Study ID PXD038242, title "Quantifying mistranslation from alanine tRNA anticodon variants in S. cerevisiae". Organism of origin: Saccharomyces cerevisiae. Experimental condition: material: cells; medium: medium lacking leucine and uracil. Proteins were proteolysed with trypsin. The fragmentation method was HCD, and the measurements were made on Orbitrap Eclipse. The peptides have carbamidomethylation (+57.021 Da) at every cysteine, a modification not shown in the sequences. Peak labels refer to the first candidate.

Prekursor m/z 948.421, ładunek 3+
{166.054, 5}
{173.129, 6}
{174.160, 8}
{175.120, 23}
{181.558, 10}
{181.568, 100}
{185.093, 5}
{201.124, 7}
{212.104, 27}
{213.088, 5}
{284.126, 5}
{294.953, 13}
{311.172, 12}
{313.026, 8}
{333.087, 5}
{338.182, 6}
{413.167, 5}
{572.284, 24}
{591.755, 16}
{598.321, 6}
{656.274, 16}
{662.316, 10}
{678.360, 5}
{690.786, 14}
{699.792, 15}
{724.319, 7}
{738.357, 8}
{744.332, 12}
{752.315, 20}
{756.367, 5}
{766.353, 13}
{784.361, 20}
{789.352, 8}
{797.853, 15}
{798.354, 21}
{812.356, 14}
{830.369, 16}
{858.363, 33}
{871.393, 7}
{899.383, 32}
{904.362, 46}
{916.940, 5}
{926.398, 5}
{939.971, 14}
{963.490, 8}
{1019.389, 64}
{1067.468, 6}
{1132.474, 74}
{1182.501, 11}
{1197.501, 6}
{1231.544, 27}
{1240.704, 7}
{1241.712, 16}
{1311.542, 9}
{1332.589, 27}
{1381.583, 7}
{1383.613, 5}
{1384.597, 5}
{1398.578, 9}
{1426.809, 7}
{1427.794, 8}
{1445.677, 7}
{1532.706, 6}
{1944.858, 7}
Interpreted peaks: internal SL-CO = 173.129, y1+ = 175.120, internal SL = 201.124, b2+ = 212.104, internal PAD = 284.126, b3+ = 311.172, internal DCG = 333.087, y2+ = 338.182, internal PADE = 413.167, y4+ = 572.284, b11++ = 591.755, b12++ = 656.274, b13-H2O++ = 690.786, b13++ = 699.792, a7+ = 724.319, y6+ = 744.332, b7+ = 752.315, b15-H2O++ = 797.853, b15-H2O++ isotope = 798.354, a8+ = 871.393, b8+ = 899.383, y7+ = 904.362, y8+ = 1019.389, b10+ = 1067.468, y9+ = 1132.474, b11+ = 1182.501, y10+ = 1231.544, b12+ = 1311.542, y11+ = 1332.589, b13+ = 1398.578, y12+ = 1445.677, y13+ = 1532.706, y17+ = 1944.858
Possible sequences: {"PNVCGSHFPADESLTVIDCGDFSYR": 0.99}
Mods: only the fixed ones
Chemical formula: C122H179N33O42S2
Bond coverage: 17 of 24
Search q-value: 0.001
Source protein: Phosphoglucomutase 1 (PGM1, P33401)
Location: 462-486
Species: Saccharomyces cerevisiae
Neutral mass: 2842.241 Da
Residues the ladder does not order: P1-N2, C4-H7, P9-A10, G20-D21, F22-S23